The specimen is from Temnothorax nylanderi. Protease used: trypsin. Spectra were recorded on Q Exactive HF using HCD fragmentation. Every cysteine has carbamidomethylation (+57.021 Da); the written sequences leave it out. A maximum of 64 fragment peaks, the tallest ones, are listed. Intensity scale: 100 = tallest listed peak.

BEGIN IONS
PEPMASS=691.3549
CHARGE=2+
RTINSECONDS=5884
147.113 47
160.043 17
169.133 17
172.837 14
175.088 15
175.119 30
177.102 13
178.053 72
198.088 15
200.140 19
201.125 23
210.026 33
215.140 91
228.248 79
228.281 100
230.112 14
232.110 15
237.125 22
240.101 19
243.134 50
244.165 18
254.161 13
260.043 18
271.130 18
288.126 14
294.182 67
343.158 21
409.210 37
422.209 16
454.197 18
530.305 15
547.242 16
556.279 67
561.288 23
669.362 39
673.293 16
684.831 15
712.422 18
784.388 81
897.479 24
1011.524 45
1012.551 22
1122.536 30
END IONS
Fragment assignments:
| m/z | ion |
|---|---|
| 215.14 | a2 |
| 784.39 | y6 |
| 294.18 | y2 |
| 556.28 | y4 |
| 243.13 | b2 |
| 147.11 | y1 |
| 1011.52 | y8 |
| 669.36 | y5 |
| 409.21 | y3 |
| 897.48 | y7 |
| 561.29 | y9-H2O(2+) |
Possible identities:
1. IEQNIDIFDFK | 99%
Elemental formula: C64H96N14O20 | Monoisotopic mass: 1380.6925 Da | Mass error: +2.0 ppm | Share of listed intensity explained: 42% | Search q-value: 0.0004 | Protein match: NADP-dependent oxidoreductase domain-containing protein (DBV15_00782, A0A4S2KPW6) | Residues: 236-246